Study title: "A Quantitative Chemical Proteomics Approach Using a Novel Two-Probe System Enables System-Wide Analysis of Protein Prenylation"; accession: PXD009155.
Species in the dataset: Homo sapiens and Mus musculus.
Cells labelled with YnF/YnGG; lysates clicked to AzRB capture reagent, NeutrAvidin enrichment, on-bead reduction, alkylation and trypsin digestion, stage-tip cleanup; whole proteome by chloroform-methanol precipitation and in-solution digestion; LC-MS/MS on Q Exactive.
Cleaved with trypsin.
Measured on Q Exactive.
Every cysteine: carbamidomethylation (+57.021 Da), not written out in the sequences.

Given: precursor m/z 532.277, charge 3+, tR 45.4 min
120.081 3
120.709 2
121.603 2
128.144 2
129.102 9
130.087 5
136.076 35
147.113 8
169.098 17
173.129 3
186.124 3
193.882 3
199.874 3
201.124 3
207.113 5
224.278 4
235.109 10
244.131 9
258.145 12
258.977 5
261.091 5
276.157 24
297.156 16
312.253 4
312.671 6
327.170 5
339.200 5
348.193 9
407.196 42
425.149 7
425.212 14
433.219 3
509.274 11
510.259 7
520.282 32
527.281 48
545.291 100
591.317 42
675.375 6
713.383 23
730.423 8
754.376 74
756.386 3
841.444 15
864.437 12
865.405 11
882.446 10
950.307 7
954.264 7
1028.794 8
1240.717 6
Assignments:
m/z 545.291: b5
m/z 754.376: y6
m/z 527.281: b5-H2O
m/z 407.196: y3
m/z 591.317: y5
m/z 136.076: immonium Y
m/z 520.282: y4
m/z 276.157: y2
m/z 713.383: b7
m/z 169.098: int(PA)
m/z 297.156: int(PAQ)
m/z 841.444: b8
m/z 864.437: y7-H2O
m/z 258.145: y2-H2O
m/z 865.405: y7-NH3
m/z 882.446: y7
m/z 235.109: int(YA)
m/z 244.131: b2
m/z 129.102: y1-H2O
m/z 348.193: b7-H2O 2+
m/z 147.113: y1
m/z 312.671: b6-H2O 2+
m/z 130.087: y1-NH3
m/z 261.091: int(ME)
m/z 207.113: int(YA-CO)
m/z 339.200: b3-H2O
m/z 201.124: int(LS)
m/z 173.129: int(LS-CO)
Top candidate: KDLSTPAQYALMEK
P(correct): 99%
Elemental formula: C70H115N17O23S; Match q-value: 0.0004